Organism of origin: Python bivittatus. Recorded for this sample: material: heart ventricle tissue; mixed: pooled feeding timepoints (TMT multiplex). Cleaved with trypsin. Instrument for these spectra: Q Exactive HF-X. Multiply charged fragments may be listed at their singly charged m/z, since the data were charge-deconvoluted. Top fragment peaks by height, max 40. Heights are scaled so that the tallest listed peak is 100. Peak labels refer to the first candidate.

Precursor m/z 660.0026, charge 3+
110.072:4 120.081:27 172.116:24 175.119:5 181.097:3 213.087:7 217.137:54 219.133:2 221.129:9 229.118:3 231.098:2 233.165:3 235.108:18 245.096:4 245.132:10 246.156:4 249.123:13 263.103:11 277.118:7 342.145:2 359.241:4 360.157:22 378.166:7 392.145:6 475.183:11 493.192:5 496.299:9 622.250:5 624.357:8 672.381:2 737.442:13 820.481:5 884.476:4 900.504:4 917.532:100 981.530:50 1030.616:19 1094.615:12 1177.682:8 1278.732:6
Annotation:
* 917.532 = y8-64
* 217.137 = a2
* 981.530 = y8
* 120.081 = imm(F)
* 360.157 = b3
* 1030.616 = y9-64
* 235.108 = internal DF-28
* 249.123 = internal TF
* 737.442 = y6
* 1094.615 = y9
* 263.103 = internal DF
* 245.132 = b2
* 221.129 = internal TF-28
* 496.299 = y4
* 624.357 = y5
* 1177.682 = y10-64
* 378.166 = internal FET
* 277.118 = internal FE
* 213.087 = internal ET-18
* 1278.732 = y11-64
* 392.145 = internal DFE
* 820.481 = y7-64
* 175.119 = y1
* 493.192 = internal DFET
* 245.096 = internal PM[Oxidation]
* 884.476 = y7
* 246.156 = y2
* 359.241 = y3
* 110.072 = imm(H)
* 229.118 = internal LD
* 342.145 = b3-18
* 231.098 = internal ET
Candidate: MLDFETFLPM[Oxidation]LQHIAR (prob. 98%)
Calculated monoisotopic mass: 1976.9852 Da
Precursor error: +0.4 ppm
Explained intensity: 89%
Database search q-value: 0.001
Organism: Python bivittatus
Measured neutral mass: 1976.986 Da
Order not fixed by the main ion series: M1-L2, F4-F7